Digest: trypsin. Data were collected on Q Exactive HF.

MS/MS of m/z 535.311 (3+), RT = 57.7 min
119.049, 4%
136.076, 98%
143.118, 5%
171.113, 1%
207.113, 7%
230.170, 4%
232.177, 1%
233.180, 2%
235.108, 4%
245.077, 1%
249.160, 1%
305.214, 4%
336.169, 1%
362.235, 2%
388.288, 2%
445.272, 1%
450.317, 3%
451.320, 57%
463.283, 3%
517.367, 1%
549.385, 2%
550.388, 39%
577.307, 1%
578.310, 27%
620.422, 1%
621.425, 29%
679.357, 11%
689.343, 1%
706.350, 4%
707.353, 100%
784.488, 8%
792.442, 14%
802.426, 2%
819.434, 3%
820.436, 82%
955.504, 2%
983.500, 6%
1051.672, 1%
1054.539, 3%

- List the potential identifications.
  (+304.21)-GTDELYAVK(+304.21)
Probability correct: 0.99

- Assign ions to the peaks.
  y1 +K(+304.21) at 451.320, y2 +V at 550.388, y3 +A at 621.425, y4 +Y at 784.488, b1 +(+304.21)-G at 362.235, b2 +T at 463.283, b3 +D at 578.310, b4 +E at 707.353, b5 +L at 820.436, b6 +Y at 983.500, b7 +A at 1054.539, b2-H2O at 445.272, b4-H2O at 689.343, b5-H2O at 802.426, a4 at 679.357, a5 at 792.442, a6 at 955.504, internal AV-CO at 143.118, internal AV at 171.113, internal YA-CO at 207.113, internal YA at 235.108, internal DE at 245.077, imm(Y) at 136.076, intact tag at 305.214

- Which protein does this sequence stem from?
  Protein kinase C beta type (Prkcb, P68403), residues 363 to 371 (other genes whose proteins hold it: 1).

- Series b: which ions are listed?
  b1, b2, b3, b4, b5, b6 and b7.

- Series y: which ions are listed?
  y1, y2, y3 and y4.

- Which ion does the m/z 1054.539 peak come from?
  m/z 1054.539 = b7; the first 7 residues (GTDELYA), charge 1+.